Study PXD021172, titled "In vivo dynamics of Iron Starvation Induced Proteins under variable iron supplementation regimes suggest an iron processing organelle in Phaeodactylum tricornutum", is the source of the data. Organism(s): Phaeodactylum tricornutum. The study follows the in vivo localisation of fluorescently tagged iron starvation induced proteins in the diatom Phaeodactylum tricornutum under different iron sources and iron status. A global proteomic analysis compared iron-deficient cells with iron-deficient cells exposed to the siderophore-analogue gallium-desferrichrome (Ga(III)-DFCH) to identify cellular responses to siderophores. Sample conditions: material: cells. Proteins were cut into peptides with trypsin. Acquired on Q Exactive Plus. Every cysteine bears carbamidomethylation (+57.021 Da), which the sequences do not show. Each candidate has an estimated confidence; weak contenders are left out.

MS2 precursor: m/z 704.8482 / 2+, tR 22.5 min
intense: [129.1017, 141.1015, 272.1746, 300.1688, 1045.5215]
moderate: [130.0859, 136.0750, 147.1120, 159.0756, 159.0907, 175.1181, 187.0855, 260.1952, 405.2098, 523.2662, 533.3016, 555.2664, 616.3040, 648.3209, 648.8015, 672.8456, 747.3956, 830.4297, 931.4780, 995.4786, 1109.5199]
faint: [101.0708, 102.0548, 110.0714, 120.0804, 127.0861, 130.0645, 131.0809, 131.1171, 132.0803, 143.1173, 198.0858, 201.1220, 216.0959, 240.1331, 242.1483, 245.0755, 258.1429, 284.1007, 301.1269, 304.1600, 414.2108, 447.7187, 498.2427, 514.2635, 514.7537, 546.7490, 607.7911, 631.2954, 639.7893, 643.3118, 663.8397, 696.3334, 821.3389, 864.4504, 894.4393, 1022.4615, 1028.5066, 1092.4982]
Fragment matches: y1 175.1181, y2 304.1600, y3 405.2098, y4 533.3016, y6 747.3956, y7^2 447.7187, y8 995.4786, y8^2 498.2427, y9 1109.5199, y9^2 555.2664, b2 300.1688, b3 414.2108, y5-NH3 631.2954, y7-CH4SO 830.4297, y8-CH4SO 931.4780, y9-CH4SO 1045.5215, y9-NH3 1092.4982, y9-CH4SO^2 523.2662, y9-NH3^2 546.7490, y10-NH3^2 639.7893, a2 272.1746, prec-CH4SO^2 672.8456, prec-NH3^2 696.3334, imm(E) 102.0548, imm(W) 159.0907
Assignment: LWNTM[+15.9949]VDKTER (0.99)
Cleavages seen: 8 of 10 | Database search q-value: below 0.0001 | Protein match: Protein fucoxanthin chl a/c protein (Lhcr11, B7GAS4) | Neutral mass: 1407.682 Da | Stretches of unproven order: L1-W2, V6-D7